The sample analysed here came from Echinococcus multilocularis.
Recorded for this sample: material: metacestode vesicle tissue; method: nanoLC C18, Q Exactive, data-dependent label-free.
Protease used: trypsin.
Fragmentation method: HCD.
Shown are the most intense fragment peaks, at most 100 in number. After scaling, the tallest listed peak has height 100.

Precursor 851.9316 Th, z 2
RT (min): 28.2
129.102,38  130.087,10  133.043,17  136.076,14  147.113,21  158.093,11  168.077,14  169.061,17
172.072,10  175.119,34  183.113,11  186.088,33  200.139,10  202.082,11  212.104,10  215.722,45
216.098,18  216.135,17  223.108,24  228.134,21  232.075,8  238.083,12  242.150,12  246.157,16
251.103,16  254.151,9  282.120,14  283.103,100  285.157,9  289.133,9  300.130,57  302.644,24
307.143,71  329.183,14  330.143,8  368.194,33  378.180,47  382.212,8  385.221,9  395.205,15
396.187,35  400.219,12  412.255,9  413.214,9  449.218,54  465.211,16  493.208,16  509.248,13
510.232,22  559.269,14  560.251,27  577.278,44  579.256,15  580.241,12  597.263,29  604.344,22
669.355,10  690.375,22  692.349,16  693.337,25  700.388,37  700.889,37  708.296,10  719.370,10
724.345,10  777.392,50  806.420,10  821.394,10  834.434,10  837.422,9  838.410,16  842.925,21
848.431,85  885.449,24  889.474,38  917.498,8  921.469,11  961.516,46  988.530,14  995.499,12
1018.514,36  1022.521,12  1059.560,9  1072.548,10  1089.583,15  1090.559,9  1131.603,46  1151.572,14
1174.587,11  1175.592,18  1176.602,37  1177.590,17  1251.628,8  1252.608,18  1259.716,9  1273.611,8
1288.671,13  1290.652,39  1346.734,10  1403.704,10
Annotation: 129.102 -> y1-H2O, 130.087 -> y1-NH3, 133.043 -> immonium C(cam), 147.113 -> y1, 158.093 -> a2, 168.077 -> b2-H2O, 169.061 -> b2-NH3, 172.072 -> int(GN), 186.088 -> b2, 200.139 -> int(NL-CO), 202.082 -> int(NS), 216.098 -> int(SQ), 228.134 -> int(NL), 232.075 -> int(AC[+57.0215]), 242.150 -> int(QI), 282.120 -> b3-H2O, 283.103 -> b3-NH3, 285.157 -> int(GNL), 289.133 -> y2-H2O, 300.130 -> b3, 307.143 -> y2, 329.183 -> int(SQI), 330.143 -> int(NSQ), 378.180 -> y3, 385.221 -> a4, 395.205 -> b4-H2O, 396.187 -> b4-NH3, 400.219 -> int(SQIA), 413.214 -> b4, 449.218 -> y4, 509.248 -> b5-H2O, 510.232 -> b5-NH3, 560.251 -> y5-NH3, 577.278 -> y5, 597.263 -> b6-NH3, 724.345 -> b7-H2O, 777.392 -> y7, 837.422 -> b8-H2O, 838.410 -> b8-NH3, 842.925 -> parent-H2O 2+, 848.431 -> y8, 961.516 -> y9, 995.499 -> b10-H2O, 1072.548 -> y10-NH3, 1089.583 -> y10, 1176.602 -> y11, 1273.611 -> y12-NH3, 1290.652 -> y12
Putative peptide: QGNLNSQIASIQAAC[+57.0215]K
Probability: 99%
Also possible: none in contention
Calculated mass: 1701.8468 Da; Mass error: +1.1 ppm; Matched intensity: 57%; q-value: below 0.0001; Source protein: Talin 2 (EmuJ_001166200, A0A068XTY4); Residues: 2070-2085; Species: Echinococcus multilocularis; Measured neutral mass: 1701.849 Da; Order taken from the database: Q1-G2, S10-I11